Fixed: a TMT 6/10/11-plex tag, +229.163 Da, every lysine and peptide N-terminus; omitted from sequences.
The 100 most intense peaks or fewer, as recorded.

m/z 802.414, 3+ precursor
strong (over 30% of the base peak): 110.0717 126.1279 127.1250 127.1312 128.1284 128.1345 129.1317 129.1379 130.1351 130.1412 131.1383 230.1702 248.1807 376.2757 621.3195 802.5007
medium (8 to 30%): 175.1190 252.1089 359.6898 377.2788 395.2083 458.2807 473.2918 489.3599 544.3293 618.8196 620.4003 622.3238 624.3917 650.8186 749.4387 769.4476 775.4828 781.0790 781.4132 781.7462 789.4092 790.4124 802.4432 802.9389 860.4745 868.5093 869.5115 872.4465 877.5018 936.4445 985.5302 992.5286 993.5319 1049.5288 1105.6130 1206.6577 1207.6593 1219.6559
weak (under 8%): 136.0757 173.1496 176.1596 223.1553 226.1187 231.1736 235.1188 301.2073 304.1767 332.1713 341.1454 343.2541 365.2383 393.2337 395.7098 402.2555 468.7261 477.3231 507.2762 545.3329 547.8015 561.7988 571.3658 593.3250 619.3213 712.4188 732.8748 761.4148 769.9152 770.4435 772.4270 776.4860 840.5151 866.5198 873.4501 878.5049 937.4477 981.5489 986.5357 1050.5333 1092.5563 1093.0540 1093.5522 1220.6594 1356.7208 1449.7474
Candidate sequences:
1. YNNPAM(ox)LHNIDQEMLK: 0.99
Explained intensity: 71%
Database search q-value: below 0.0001
Measured neutral mass: 2404.220 Da
What each peak is:
- immonium H, 110.0717
- intact tag, 230.1702
- tag reporter, 127.1312
- tag reporter, 128.1345
- tag reporter, 127.1250
- tag reporter, 129.1379
- tag reporter, 130.1351
- tag reporter, 130.1412
- tag reporter, 131.1383
- tag reporter, 128.1284
- y1, 376.2757
- tag reporter, 129.1317
- tag reporter, 126.1279
- b3, 621.3195
- y6, 992.5286
- p-CH4SO^3+ isotope, 781.4132
- b6-CH4SO, 872.4465
- y3, 620.4003
- y4, 749.4387
- y2, 489.3599
- b5, 789.4092
- b7-CH4SO, 985.5302
- p-CH4SO^3+, 781.0790
- b6, 936.4445
- y5, 877.5018
- y8, 1219.6559
- b7, 1049.5288
- internal-HN, 252.1089
- y7, 1105.6130
- b9^2+, 650.8186
- y6 isotope, 993.5319
- p-CH4SO^3+ 2nd isotope, 781.7462
- y5-NH3, 860.4745
- b5 isotope, 790.4124
- b3 isotope, 622.3238
- y1 isotope, 377.2788
- b6-CH4SO isotope, 873.4501
- y8 isotope, 1220.6594
- b7-CH4SO isotope, 986.5357
- a3, 593.3250
- b2, 507.2762
- a1, 365.2383
- b6 isotope, 937.4477
- immonium Y, 136.0757
- a5, 761.4148
- y9, 1356.7208
- intact tag isotope, 231.1736
- y5 isotope, 878.5049
- b1, 393.2337
- b7 isotope, 1050.5333
Probable co-eluting peptide: ATAAPAGVPPHPQDLEFTK/3 at m/z 802.44, with b2 402.2555, b3 473.2918, y2 477.3231, b4 544.3293, y3 624.3917, b6 712.4188, b7 769.4476, y5 866.5198, b8 868.5093, y6 981.5489, y8 1206.6577

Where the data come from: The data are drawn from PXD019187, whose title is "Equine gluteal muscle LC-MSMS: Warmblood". Sample from Equus caballus. Enzymatic digestion was performed using trypsin. Acquisition was done on Q Exactive HF.